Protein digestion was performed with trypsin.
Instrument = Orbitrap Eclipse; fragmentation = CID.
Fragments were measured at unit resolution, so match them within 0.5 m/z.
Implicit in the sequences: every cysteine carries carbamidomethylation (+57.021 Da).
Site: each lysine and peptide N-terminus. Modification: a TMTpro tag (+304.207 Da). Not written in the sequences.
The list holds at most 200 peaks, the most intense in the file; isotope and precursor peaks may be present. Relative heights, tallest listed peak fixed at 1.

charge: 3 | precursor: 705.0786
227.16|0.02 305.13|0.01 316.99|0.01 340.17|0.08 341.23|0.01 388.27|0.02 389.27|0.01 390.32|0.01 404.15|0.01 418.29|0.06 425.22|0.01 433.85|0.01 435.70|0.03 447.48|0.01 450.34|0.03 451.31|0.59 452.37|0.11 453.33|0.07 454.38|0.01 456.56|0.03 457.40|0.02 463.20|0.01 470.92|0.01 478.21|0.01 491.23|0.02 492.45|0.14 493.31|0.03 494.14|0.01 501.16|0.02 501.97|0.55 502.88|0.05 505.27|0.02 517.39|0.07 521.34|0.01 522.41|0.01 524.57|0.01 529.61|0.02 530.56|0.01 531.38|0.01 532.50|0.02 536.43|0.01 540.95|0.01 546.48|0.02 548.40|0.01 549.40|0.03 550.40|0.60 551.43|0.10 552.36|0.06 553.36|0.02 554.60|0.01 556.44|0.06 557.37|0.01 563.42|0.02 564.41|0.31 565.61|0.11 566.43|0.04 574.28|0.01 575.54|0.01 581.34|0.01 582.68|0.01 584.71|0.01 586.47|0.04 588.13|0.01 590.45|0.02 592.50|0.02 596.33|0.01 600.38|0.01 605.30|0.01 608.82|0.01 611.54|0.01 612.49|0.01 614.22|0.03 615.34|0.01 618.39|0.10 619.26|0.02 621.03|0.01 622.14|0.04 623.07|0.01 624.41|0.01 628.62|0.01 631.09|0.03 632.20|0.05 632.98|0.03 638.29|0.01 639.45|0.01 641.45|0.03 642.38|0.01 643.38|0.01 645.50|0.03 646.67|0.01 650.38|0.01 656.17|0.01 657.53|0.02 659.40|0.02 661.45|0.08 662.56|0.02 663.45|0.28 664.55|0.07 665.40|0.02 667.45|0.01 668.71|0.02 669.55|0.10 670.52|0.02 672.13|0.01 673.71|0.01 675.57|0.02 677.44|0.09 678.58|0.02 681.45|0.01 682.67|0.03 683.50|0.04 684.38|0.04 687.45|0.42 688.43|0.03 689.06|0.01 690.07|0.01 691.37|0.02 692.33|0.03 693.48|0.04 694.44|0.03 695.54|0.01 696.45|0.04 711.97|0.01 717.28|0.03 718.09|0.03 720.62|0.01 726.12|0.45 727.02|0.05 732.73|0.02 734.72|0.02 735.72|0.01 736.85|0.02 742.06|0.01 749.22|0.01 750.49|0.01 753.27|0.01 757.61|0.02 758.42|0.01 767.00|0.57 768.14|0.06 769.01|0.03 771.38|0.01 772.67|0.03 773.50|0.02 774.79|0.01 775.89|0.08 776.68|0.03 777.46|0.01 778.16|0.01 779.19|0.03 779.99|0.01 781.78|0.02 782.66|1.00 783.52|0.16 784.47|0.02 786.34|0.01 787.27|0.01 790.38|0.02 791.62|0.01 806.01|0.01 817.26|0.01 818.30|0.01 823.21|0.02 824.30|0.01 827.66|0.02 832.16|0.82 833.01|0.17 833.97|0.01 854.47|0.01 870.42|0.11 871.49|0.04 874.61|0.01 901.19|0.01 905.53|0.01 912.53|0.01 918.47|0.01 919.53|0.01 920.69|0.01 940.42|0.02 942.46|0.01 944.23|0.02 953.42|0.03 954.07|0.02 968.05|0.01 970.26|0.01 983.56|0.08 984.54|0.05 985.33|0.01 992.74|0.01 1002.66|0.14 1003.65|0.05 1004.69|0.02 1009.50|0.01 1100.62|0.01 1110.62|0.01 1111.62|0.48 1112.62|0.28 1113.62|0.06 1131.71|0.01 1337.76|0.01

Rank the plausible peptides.
TDYWLQPEIIVK (prob. 99%)

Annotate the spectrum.
y1 = 451.31, y1 13C = 452.37, b5^2+ = 492.45, y6^2+ = 501.97, y2 = 550.40, y2 13C = 551.43, b6^2+ = 556.44, y3-H2O = 645.50, y3-H2O 13C = 646.67, y3 = 663.45, y3 13C = 664.55, b8^2+ = 669.55, b9^2+ = 726.12, b10^2+ = 782.66, b11^2+ = 832.16, b4 = 870.42, b4 13C = 871.49, b5 = 983.56, b5 13C = 984.54, y6 = 1002.66, y6 13C = 1003.65, b6 = 1111.62, b6 13C = 1112.62